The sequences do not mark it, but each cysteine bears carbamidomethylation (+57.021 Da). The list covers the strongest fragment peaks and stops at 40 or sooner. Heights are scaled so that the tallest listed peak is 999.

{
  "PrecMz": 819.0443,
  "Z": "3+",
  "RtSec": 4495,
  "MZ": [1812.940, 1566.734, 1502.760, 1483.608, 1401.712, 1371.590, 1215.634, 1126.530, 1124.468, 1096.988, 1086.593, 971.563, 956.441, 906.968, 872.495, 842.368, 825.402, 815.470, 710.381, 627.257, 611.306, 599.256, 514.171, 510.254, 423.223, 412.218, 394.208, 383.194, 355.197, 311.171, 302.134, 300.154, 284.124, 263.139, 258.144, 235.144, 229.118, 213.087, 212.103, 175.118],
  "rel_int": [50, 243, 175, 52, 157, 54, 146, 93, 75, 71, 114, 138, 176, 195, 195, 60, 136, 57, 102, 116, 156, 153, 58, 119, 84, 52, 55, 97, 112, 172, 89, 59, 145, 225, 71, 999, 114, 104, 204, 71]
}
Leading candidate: YVLDCTHPVEDGIMDVTSFEK
Chance of being right: 90%
Modified residues: only the fixed ones
Formula: C107H163N25O37S2
Monoisotopic mass: 2454.1083 Da
Mass error: +1.1 ppm
Share of listed intensity explained: 48%
Backbone bonds with an ion: 9 of 20
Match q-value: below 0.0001
Protein: Large ribosomal subunit protein eL22 (DPMN_129218, A0A9D4K0B8)
Organism: Dreissena polymorpha
Observed mass: 2454.111 Da
Residues the ladder does not order: Y1-V2, L3-H7, P8-D11, G12-I13, F19-K21
Identified fragments: 229.118 int. LD, 235.144 a2, 258.144 y2-H2O, 263.139 b2, 423.223 y3, 510.254 y4, 514.171 int. DCTH, 611.306 y5, 710.381 y6, 825.402 y7, 956.441 y8, 1096.988 y19++, 1126.530 y10, 1566.734 y14

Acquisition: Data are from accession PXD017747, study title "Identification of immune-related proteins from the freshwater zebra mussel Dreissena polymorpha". Organism(s): Dreissena polymorpha. Proteolysis was carried out with trypsin. Spectra from Q Exactive HF.